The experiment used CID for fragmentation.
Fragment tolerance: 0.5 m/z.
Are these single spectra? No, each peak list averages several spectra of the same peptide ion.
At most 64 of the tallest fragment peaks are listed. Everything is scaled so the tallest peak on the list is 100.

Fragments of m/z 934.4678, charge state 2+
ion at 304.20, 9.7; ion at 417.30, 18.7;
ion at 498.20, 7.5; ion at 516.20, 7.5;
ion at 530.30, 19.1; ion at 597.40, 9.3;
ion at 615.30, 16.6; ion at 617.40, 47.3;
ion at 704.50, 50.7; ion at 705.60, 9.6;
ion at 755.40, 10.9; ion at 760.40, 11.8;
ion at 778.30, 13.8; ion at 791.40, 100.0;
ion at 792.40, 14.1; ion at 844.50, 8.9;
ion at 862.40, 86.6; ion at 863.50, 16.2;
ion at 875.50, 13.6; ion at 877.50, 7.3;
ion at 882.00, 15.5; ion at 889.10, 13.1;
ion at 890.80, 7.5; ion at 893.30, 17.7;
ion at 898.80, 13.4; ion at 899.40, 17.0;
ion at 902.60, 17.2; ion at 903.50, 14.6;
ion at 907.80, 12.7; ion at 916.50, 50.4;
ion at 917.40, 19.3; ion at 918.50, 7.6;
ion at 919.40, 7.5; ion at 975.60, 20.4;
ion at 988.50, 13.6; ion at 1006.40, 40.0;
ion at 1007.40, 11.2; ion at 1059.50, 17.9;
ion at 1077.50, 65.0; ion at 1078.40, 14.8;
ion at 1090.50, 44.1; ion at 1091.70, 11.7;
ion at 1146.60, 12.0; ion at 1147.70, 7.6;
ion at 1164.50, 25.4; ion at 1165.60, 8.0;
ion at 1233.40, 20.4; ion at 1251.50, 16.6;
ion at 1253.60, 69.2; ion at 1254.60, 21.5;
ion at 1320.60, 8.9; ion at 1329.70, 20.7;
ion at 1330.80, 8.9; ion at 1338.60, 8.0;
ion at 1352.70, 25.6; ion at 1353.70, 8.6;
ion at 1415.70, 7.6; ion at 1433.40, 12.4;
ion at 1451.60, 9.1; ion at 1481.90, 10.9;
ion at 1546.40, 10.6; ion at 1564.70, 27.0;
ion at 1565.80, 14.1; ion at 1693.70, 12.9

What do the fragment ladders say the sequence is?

Precursor: m/z 934.4678; charge: 2+; neutral mass: 1866.921 Da.

Starting from water plus a proton (19.018), the y series reads from the C-terminus:
y2 304.20: +285.18 = a gap that fits E + R, or V + W (order open)
y3 417.30: +113.10 = L/I
y4 530.30: +113.00 = L/I
y5 617.40: +87.10 = S
y6 704.50: +87.10 = S
y7 791.40: +86.90 = S
y8 862.40: +71.00 = A
y9 975.60: +113.20 = L/I
y10 1090.50: +114.90 = D
y11 1253.60: +163.10 = Y
y12 1352.70: +99.10 = V
Gap from the last y ion to MH+: 515.23 = an unread stretch

b ladder, starting at 1.007 for a proton, read from the N-terminus:
b ion 516.20: +515.19 = an unread stretch
b ion 615.30: +99.10 = V
b ion 778.30: +163.00 = Y
b ion 893.30: +115.00 = D
b ion 1006.40: +113.10 = L/I
b ion 1077.50: +71.10 = A
b ion 1164.50: +87.00 = S
b ion 1251.50: +87.00 = S
b ion 1338.60: +87.10 = S
b ion 1451.60: +113.00 = L/I
b ion 1564.70: +113.10 = L/I
b ion 1693.70: +129.00 = E
From the last b ion to the whole peptide (MH+ - H2O): 156.22 = R

What the steps support is {515.19}VYDLASSSLLER; they leave the rest open. Leu and Ile weigh the same, so both are written L.

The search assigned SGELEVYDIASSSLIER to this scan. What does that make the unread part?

515.19 Da is SGELE, whose residues add up to 515.223.
Its calculated mass is 1866.921 Da, and the precursor gives 1866.921.

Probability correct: 0.99
Explained peaks:
304.20  y2+
417.30  y3+
498.20  b5-H2O+
516.20  b5+
530.30  y4+
597.40  b6-H2O+
615.30  b6+
617.40  y5+
704.50  y6+
705.60  y6+ isotope
760.40  b7-H2O+
778.30  b7+
791.40  y7+
792.40  y7+ isotope
844.50  y8-H2O+
862.40  y8+
863.50  y8+ isotope
890.80  y16++
893.30  b8+
975.60  y9+
988.50  b9-H2O+
1006.40  b9+
1007.40  b9+ isotope
1059.50  b10-H2O+
1077.50  b10+
1078.40  b10+ isotope
1090.50  y10+
1091.70  y10+ isotope
1146.60  b11-H2O+
1147.70  b11-H2O+ isotope
1164.50  b11+
1165.60  b11+ isotope
1251.50  b12+
1253.60  y11+
1254.60  y11+ isotope
1320.60  b13-H2O+
1338.60  b13+
1352.70  y12+
1353.70  y12+ isotope
1451.60  b14+
1564.70  b15+
1565.80  b15+ isotope
1693.70  b16+